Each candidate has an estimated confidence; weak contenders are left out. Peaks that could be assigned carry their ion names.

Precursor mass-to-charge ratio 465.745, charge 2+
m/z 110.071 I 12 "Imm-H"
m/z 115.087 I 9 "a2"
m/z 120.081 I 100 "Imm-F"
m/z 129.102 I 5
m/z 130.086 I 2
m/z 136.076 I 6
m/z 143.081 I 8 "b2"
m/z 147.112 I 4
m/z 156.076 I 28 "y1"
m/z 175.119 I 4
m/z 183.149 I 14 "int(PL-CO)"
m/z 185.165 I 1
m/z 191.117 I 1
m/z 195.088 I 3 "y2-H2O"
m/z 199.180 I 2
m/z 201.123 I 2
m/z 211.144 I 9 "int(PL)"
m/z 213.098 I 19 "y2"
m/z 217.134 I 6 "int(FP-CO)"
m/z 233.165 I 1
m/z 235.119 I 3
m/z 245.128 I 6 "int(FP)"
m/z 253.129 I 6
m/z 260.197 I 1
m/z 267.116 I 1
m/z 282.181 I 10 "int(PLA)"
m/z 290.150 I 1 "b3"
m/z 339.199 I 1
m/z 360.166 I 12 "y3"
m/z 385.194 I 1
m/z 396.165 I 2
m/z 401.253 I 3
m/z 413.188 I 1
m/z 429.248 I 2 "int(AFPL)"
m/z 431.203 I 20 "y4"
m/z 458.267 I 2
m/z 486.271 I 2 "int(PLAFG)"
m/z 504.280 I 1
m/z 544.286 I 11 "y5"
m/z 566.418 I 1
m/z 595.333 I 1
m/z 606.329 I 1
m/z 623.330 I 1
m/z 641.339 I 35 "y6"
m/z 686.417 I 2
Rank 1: AAFPLAFGH
Est. probability: 0.99
Order not fixed by the main ion series: none

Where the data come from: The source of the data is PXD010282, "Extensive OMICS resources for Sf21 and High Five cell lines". The study covers Spodoptera frugiperda and Trichoplusia ni. Recorded for this sample: strain: Sf21; material: cells; extract: tryptic peptides, high pH reversed-phase prefractionated; method: MaxQuant Andromeda peak list, HCD FTMS. Digestion: trypsin. Where isotope peaks gave a fragment's charge, it was converted to its singly charged m/z.